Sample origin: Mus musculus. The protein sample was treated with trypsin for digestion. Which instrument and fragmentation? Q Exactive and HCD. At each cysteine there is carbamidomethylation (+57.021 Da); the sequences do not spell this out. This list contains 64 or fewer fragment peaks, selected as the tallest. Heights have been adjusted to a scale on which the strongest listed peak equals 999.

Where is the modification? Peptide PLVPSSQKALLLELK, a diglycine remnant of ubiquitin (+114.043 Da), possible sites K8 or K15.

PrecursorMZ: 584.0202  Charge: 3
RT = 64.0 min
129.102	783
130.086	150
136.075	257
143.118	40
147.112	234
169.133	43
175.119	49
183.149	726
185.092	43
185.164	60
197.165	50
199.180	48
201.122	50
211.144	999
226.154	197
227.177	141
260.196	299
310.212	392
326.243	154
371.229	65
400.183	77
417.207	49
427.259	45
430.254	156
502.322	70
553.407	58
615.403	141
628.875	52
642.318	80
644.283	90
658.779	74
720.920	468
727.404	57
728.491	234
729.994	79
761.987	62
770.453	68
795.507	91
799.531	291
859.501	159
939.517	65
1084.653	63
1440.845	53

The signal assigned to y2+ at 260.196, y6+ at 728.491 and y7+ at 799.531 is compatible with K8 and not with K15. site: K8 | peptide: PLVPSSQK(+114.04)ALLLELK.

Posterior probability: 0.99
Peaks accounted for:
- 129.102: y1-H2O+
- 130.086: y1-NH3+
- 147.112: y1+
- 183.149: a2+
- 185.092: internal-PS
- 199.180: internal-LL-CO
- 211.144: b2+
- 227.177: internal-LL
- 260.196: y2+
- 310.212: b3+
- 371.229: y3-H2O+
- 400.183: internal-PSSQ
- 502.322: y4+
- 615.403: y5+
- 628.875: y10++
- 642.318: internal-PSSQK(+114.04)
- 720.920: y12++
- 728.491: y6+
- 770.453: y13++
- 799.531: y7+
- 1440.845: y12+